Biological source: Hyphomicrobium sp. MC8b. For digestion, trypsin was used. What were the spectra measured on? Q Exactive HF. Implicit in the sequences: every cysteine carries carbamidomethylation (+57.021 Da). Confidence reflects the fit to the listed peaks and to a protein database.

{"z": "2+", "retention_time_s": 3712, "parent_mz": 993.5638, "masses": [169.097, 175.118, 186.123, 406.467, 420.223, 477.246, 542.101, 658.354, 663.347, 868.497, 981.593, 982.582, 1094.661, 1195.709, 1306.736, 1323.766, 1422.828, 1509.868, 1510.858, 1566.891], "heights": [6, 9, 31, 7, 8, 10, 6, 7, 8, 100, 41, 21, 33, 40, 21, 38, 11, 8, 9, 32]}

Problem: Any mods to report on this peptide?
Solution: No, nothing to report.

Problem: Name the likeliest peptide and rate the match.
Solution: SFGKGSVQTIIPLGANGAIR
Est. probability: 99%

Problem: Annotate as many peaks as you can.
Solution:
- y1 +R, 175.118
- y7, 658.354
- y9 +PL, 868.497
- y10 +I, 981.593
- y11 +I, 1094.661
- y12 +T, 1195.709
- y13 +Q, 1323.766
- y14 +V, 1422.828
- y15 +S, 1509.868
- y16 +G, 1566.891
- b4, 420.223
- b5 +G, 477.246
- b7 +SV, 663.347
- y13-NH3, 1306.736
- internal-GK, 186.123

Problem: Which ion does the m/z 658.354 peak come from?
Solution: Peak at m/z 658.354, assigned y7: the last 7 residues (GANGAIR), charge 1+.

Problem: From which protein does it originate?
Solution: C-terminal processing peptidase-3. Serine peptidase. MEROPS family S41A (SAMN04488557_3628, A0A1I7NU60, Hyphomicrobium facile), residues 322 to 341 (other genes whose proteins hold it: 1).

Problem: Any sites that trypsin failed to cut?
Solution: Missed after K4; count 1.